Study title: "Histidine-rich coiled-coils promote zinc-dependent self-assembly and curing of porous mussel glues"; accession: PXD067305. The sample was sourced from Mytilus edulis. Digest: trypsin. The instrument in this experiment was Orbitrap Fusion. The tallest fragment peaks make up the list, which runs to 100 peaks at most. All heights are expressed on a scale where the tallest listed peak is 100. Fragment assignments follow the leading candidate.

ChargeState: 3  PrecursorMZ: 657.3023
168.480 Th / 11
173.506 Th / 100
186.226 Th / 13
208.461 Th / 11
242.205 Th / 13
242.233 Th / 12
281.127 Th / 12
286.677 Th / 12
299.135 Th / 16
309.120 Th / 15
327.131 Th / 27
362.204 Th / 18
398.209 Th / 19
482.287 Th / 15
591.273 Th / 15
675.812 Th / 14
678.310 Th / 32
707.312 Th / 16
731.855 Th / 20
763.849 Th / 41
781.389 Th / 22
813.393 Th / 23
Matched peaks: {"y3": 362.204, "y6": 591.273, "y7": 678.310, "y13^2+": 707.312, "y14^2+": 763.849, "y15^2+": 813.393, "y14-CH4SO^2+": 731.855, "y15-CH4SO^2+": 781.389, "b4-H2O": 327.131}
Peptide matches:
  EGSAVLRPDM[+15.9949]GYSGGDSQK - 90%
Chemical formula: C80H128N24O32S; Error: +0.2 ppm; Backbone bonds with an ion: 6 of 18; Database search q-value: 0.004